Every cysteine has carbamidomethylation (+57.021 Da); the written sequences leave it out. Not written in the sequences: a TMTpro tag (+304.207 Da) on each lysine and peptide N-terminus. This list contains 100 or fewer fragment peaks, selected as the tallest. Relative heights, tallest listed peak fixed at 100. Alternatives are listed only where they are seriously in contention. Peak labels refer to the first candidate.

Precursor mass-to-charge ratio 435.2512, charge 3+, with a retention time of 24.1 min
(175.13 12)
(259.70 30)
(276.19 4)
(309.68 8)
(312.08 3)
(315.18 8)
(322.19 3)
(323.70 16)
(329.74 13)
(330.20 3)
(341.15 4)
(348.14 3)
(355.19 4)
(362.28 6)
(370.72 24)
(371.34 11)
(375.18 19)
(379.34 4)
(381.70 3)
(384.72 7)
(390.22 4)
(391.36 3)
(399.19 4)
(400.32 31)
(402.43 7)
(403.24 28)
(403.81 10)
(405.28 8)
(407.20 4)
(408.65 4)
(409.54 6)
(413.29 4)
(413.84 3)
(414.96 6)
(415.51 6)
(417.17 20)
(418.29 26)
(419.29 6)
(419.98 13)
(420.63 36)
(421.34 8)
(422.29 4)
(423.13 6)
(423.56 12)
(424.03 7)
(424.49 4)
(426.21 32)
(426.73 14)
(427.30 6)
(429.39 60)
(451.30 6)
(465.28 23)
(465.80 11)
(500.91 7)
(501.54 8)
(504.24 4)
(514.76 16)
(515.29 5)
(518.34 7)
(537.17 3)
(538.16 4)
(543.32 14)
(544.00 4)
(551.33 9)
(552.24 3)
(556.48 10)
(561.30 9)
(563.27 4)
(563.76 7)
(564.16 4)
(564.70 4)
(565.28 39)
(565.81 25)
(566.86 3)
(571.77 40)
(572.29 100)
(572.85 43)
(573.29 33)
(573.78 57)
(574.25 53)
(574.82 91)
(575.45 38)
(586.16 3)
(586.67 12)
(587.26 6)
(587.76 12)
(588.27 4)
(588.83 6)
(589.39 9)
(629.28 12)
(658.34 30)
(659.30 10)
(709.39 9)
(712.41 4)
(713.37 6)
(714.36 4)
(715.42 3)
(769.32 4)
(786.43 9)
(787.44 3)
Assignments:
y1: 175.13
y2: 276.19
y3: 375.18
y4: 504.24
y5: 561.30
y6: 658.34
y6++: 329.74
y7: 786.43
b1: 362.28
b2: 518.34
b2++: 259.70
b3++: 323.70
b6++: 465.28
b7++: 514.76
b8++: 565.28
b3-NH3: 629.28
b8-H2O++: 556.48
prec-H2O+++: 429.39
y6 13C: 659.30
y7 13C: 787.44
Proposed sequence: GRQPGEVTR, very strong
Chemical formula: C48[13C]7H95N17[15N]2O17; Protein match: Tripartite motif-containing protein 26 (TRIM26, Q12899); Organism: Homo sapiens; Stretches of unproven order: none

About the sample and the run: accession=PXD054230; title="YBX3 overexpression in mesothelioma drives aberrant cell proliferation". Organism: Homo sapiens. Sample conditions: material: cultured cells; mixed conditions: mesothelioma patient-derived cell lines 7T, 8T, 13T and healthy primary control cells. Proteins were subjected to digestion with trypsin. Fragment spectra were generated by CID and measured on Orbitrap Fusion Lumos. Expect fragment mass errors of up to 0.5 m/z.